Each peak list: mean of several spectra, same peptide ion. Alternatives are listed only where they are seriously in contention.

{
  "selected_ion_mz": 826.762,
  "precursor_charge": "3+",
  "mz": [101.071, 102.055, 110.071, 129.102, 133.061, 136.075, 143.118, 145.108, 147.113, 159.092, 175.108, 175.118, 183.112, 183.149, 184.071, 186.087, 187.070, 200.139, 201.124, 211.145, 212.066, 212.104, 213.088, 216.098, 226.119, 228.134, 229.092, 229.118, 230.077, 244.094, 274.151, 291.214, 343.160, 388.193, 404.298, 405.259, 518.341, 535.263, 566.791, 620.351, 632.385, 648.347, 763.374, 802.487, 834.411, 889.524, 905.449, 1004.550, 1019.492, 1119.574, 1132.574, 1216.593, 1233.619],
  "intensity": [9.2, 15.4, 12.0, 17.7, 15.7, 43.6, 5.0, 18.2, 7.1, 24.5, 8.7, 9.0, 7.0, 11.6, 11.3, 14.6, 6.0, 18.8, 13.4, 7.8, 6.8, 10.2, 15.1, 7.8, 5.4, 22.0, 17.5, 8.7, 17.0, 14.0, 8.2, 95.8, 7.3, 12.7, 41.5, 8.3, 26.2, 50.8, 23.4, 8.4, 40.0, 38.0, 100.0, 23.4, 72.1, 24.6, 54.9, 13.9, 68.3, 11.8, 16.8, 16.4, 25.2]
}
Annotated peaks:
- 763.374: b_5
- 291.214: y_1
- 834.411: b_6
- 1019.492: b_8
- 905.449: b_7
- 535.263: b_3
- 404.298: y_2
- 632.385: y_4
- 648.347: b_4
- 518.341: y_3
- 1233.619: y_10
- 889.524: y_7
- 802.487: y_6
- 228.134: internal NL
- 200.139: internal NL-28
- 145.108: whole tag
- 229.092: internal NN
- 230.077: internal ND
- 1132.574: b_9
- 1216.593: y_10-17
- 102.055: Imm-E
- 186.087: internal AN
- 1004.550: y_8
- 201.124: internal LD-28
- 388.193: b_2
- 1119.574: y_9
- 229.118: internal LD
- 620.351: a_4
- 274.151: b_1
- 343.160: internal IND
- 187.070: internal DA
Best hit: (+144.10)-ENFLDAANLINDDSGLNNLK(+144.10) (0.99)
Mods: an iTRAQ 4-plex tag on the N-terminus and an iTRAQ 4-plex tag on K20; Theoretical neutral mass: 2477.2642 Da; Intensity explained: 76%; Cleavages seen: 18 of 19; Order not shown by the fragments: G15-L16

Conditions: The specimen is from Plasmodium falciparum. The method of fragmentation was HCD.